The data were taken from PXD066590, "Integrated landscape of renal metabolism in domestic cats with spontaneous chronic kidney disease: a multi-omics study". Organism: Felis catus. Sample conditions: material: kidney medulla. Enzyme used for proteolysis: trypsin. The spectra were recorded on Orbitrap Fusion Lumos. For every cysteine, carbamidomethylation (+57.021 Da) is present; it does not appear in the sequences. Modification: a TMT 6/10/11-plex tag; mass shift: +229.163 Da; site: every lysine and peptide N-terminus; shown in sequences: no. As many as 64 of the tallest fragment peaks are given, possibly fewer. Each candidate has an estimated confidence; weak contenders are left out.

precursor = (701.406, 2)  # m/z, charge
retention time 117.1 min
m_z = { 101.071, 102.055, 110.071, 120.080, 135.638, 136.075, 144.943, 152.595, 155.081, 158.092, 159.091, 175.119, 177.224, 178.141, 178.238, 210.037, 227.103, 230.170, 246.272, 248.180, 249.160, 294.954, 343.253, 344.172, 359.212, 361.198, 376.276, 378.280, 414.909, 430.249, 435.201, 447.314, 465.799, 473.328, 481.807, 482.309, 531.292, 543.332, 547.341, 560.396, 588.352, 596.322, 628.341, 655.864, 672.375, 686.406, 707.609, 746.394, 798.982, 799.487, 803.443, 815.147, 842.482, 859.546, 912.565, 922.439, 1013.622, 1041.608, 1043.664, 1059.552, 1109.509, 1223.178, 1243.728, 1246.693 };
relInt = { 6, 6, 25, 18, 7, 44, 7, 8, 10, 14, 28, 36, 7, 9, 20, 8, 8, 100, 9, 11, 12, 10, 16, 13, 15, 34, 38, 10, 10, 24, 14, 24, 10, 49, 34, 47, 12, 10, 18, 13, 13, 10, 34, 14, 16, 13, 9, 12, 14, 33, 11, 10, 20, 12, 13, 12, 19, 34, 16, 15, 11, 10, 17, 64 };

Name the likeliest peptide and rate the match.
1) LQQSLIEWR (secure, 99%)

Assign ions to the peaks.
101.071 -> imm. Q, 102.055 -> imm. E, 158.092 -> y1-NH3, 159.091 -> imm. W, 175.119 -> y1, 230.170 -> cleaved tag, 343.253 -> b1, 344.172 -> y2-NH3, 361.198 -> y2, 686.406 -> b4, 799.487 -> b5, 803.443 -> y6, 912.565 -> b6, 1013.622 -> a7, 1041.608 -> b7, 1059.552 -> y8

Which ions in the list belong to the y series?
y1, y2, y6 and y8.

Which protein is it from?
VWFA domain-containing protein (VWA8, A0ABI7Y807), residues 1518 to 1526.

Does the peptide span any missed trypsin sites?
None were missed.

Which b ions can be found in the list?
b1, b4, b5, b6 and b7.